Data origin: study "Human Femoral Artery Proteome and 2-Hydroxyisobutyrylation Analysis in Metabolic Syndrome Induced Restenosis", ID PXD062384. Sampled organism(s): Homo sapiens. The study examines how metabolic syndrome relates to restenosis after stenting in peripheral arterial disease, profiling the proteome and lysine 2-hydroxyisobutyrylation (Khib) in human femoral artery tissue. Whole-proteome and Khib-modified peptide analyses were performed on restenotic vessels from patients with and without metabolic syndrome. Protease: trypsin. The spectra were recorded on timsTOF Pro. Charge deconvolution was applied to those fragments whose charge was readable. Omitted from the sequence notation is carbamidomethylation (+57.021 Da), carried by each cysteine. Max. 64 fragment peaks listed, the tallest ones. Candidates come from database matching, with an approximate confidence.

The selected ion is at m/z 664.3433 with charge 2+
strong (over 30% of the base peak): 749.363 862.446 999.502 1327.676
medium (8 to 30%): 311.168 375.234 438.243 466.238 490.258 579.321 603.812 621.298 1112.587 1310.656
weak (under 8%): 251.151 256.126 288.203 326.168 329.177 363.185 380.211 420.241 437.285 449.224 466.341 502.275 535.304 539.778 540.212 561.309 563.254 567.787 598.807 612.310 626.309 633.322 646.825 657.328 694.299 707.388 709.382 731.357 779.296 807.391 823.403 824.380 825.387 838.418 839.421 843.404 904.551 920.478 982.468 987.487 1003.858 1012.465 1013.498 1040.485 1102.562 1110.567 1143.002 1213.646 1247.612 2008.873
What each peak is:
288.203: y2
375.234: y3
490.258: y4
621.298: y5
749.363: y6
862.446: y7
999.502: y8
1112.587: y9
1213.646: y10
329.177: b3
466.238: b4
579.321: b5
707.388: b6
838.418: b7
1040.485: b9
731.357: y6-18
982.468: y8-17
598.807: y10-17^2
311.168: b3-18
561.309: b5-18
438.243: a4
1327.676: p
251.151: LH internal
839.421: b7 isotope
Potential peptides:
* NTLHLQMN[+0.9840]SLR (99%)
Modifications: deamidation on N8
Calculated monoisotopic mass: 1326.6714 Da
Matched intensity: 77%
Bond coverage: 9 of 10
From protein: Probable non-functional immunoglobulin heavy variable 3-38-3 (IGHV3-38-3, P0DTE1)
Protein positions: 94-104
Species: Homo sapiens